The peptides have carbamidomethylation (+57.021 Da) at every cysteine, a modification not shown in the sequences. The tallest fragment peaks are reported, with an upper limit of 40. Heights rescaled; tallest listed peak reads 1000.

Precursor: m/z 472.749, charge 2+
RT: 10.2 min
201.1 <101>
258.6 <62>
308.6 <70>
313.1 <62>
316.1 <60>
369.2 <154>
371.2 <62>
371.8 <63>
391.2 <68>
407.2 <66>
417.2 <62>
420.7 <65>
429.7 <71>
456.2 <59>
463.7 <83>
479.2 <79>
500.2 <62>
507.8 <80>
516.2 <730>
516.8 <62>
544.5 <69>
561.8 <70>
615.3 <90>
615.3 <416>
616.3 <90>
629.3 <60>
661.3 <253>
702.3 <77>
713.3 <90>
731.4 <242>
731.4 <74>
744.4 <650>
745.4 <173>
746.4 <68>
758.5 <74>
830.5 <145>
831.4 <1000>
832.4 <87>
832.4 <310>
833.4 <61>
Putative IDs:
1. ISEVFHGR, 99%
Modifications: none
Elemental formula: C42H65N13O12
Calculated mass: 943.4876 Da
Backbone bonds with an ion: 6 of 7
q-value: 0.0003
Peak annotations:
201.1 <101> "b2"
258.6 <62> "y4++"
308.6 <70> "?"
313.1 <62> "b3-NH3"
316.1 <60> "?"
369.2 <154> "y3"
371.2 <62> "?"
371.8 <63> "?"
391.2 <68> "?"
407.2 <66> "?"
417.2 <62> "?"
420.7 <65> "?"
429.7 <71> "?"
456.2 <59> "?"
463.7 <83> "prec-H2O++"
479.2 <79> "?"
500.2 <62> "?"
507.8 <80> "?"
516.2 <730> "y4"
516.8 <62> "?"
544.5 <69> "?"
561.8 <70> "?"
615.3 <90> "?"
615.3 <416> "y5"
616.3 <90> "y5 13C"
629.3 <60> "?"
661.3 <253> "?"
702.3 <77> "?"
713.3 <90> "b6"
731.4 <242> "?"
731.4 <74> "?"
744.4 <650> "y6"
745.4 <173> "y6 13C"
746.4 <68> "?"
758.5 <74> "?"
830.5 <145> "?"
831.4 <1000> "y7"
832.4 <87> "y7 13C"
832.4 <310> "?"
833.4 <61> "?"

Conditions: Sampled organism(s): Euglena gracilis. Conditions of this sample: strain: NIES-48; material: cells; treatment: aerobic; medium: nitrogen-free modified Cramer-Myers medium pH 3.5; extract: K-epsilon-GG ubiquitin remnant peptide enrichment; method: timsTOF HT, 60 min gradient, DDA. Protein digestion was performed with trypsin. Expect fragment mass errors of up to 0.5 m/z.